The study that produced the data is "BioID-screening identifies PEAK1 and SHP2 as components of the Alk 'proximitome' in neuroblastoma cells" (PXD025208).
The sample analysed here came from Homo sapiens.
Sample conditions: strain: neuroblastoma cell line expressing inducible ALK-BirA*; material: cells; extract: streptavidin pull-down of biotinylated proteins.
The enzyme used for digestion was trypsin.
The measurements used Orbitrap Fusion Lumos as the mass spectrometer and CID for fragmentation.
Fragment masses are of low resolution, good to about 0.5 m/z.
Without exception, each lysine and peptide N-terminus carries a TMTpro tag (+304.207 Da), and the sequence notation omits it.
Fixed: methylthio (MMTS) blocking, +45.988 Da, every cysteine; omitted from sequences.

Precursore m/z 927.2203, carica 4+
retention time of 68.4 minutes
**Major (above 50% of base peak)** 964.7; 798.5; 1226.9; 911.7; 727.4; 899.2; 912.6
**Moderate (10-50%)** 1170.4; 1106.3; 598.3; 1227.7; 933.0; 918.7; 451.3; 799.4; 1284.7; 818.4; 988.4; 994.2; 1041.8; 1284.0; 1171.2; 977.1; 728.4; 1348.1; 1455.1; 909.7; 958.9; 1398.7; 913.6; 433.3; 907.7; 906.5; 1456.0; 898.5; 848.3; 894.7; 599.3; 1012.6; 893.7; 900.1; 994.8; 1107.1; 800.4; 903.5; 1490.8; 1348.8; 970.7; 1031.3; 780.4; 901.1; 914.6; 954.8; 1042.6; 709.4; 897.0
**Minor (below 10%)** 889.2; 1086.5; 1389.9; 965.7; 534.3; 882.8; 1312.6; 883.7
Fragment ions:
- y1, 451.3
- y2, 598.3
- y3, 727.4
- y4, 798.5
- y5, 911.7
- y6, 1012.6
- b1, 433.3
- b11^2+, 977.1
- b12^2+, 1041.8
- b13^2+, 1106.3
- b14^2+, 1170.4
- b15^2+, 1226.9
- b16^2+, 1284.0
- b19^2+, 1455.1
- y3-H2O, 709.4
- y4-H2O, 780.4
- y3 iso1, 728.4
- y4 iso1, 799.4
Shortlist:
1. QPSKEEEEEEEEEQLNQTLAEM[Oxidation]K - 0.99
PTMs: oxidation on M22
Chemical formula: C137[13C]21H256N32[15N]6O60S
Calculated mass: 3704.8396 Da
Bond coverage: 13 of 22
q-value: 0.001
Species: Homo sapiens
Order not fixed by the main ion series: P2-E11